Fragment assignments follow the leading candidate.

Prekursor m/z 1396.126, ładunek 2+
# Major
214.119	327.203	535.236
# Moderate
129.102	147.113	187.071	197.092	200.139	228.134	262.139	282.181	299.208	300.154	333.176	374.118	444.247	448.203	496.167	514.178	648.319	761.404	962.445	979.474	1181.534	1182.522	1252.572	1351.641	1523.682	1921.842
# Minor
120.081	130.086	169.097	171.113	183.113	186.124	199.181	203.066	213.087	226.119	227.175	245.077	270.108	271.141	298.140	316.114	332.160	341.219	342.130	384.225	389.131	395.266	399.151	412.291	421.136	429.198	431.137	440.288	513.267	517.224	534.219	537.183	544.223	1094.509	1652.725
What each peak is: [(147.113, "y1 +K"), (262.139, "y2 +D"), (333.176, "y3 +A"), (448.203, "y4 +D"), (535.236, "y5 +S"), (648.319, "y6 +I"), (761.404, "y7 +L"), (979.474, "y8 +W[Dioxidation]"), (1094.509, "y9 +D"), (1181.534, "y10 +S"), (1252.572, "y11 +A"), (1351.641, "y12 +V"), (1523.682, "y14 +GD"), (1652.725, "y15 +E"), (1921.842, "y18 +GPD"), (214.119, "b2 +VN"), (327.203, "b3 +I"), (440.288, "b4 +I"), (129.102, "y1-H2O"), (130.086, "y1-NH3"), (517.224, "y5-H2O"), (962.445, "y8-NH3"), (197.092, "b2-NH3"), (186.124, "a2"), (299.208, "a3"), (412.291, "a4"), (171.113, "int IG"), (187.071, "int GE"), (199.181, "int II-CO"), (200.139, "int NI-CO"), (203.066, "int SD"), (213.087, "int PD"), (227.175, "int II"), (228.134, "int NI"), (245.077, "int ED"), (270.108, "int DGP"), (300.154, "int IGE"), (316.114, "int GEE"), (332.160, "int W[Dioxidation]L"), (341.219, "int NII"), (342.130, "int PDE"), (374.118, "int EED"), (389.131, "int SDAD"), (399.151, "int EDGP"), (421.136, "int SDW[Dioxidation]"), (429.198, "int IGEE"), (514.178, "int PDEGD"), (534.219, "int SDW[Dioxidation]L")]
First choice: VNIIGEEDGPDEGDVASDW[Dioxidation]LISDADK
Confidence: 45%
Not ruled out: VNIIGEEDGPDEGDVASDW[Dioxidation]IISDADK, probability 45%
The I/L forms fit the peaks equally well.

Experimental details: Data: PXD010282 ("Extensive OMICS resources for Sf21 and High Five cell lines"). Species in the dataset: Spodoptera frugiperda and Trichoplusia ni. Sample conditions: strain: Sf21; material: cells; extract: tryptic peptides, high pH reversed-phase prefractionated; method: MaxQuant Andromeda peak list, HCD FTMS. Peptides were produced with trypsin as the protease. Note that fragments of known charge are reported as if singly charged.